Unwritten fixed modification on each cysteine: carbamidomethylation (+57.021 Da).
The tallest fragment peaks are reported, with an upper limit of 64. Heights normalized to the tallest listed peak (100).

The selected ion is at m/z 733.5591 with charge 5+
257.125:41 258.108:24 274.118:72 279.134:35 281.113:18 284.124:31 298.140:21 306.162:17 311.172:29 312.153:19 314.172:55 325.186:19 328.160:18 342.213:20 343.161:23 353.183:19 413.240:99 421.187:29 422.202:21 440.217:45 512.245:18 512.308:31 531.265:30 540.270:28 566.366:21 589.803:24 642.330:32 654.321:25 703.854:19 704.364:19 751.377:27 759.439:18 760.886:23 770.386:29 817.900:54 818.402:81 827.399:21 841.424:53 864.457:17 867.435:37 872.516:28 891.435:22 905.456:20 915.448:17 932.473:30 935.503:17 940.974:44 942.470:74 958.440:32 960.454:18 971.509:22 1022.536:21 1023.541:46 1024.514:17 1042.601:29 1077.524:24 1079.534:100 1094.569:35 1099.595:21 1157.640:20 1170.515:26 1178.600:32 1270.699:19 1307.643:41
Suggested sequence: VVVDVSEDDPDVQISWFVNNVEVHTAQTQTHR
Probability: 0.99
Mass error: -0.3 ppm
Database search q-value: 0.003
Termini: one end was not made by the enzyme
Order taken from the database: V1-D4, S6-D9, P10-D11, V12-I14, S15-W16, T28-R32
Marked peaks: 274.12 [internal SW], 312.15 [internal PDV], 314.17 [internal VVD], 328.16 [internal VNN], 343.16 [internal DVQ], 413.24 [b4+], 421.19 [internal SWF], 512.31 [b5+], 531.27 [y9-H2O++], 540.27 [y9++], 589.80 [y10++], 642.33 [y5+], 654.32 [y11++], 703.85 [y12++], 760.89 [y13++], 770.39 [y6+], 817.90 [y14++], 818.40 [y14++ iso1], 841.42 [y7+], 867.44 [y15++], 940.97 [y16++], 942.47 [y8+], 958.44 [b9+], 1077.52 [y18++], 1079.53 [y9+], 1170.52 [b11+], 1178.60 [y10+], 1307.64 [y11+]

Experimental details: Cleavage enzyme: trypsin. Instrument: Q Exactive, HCD.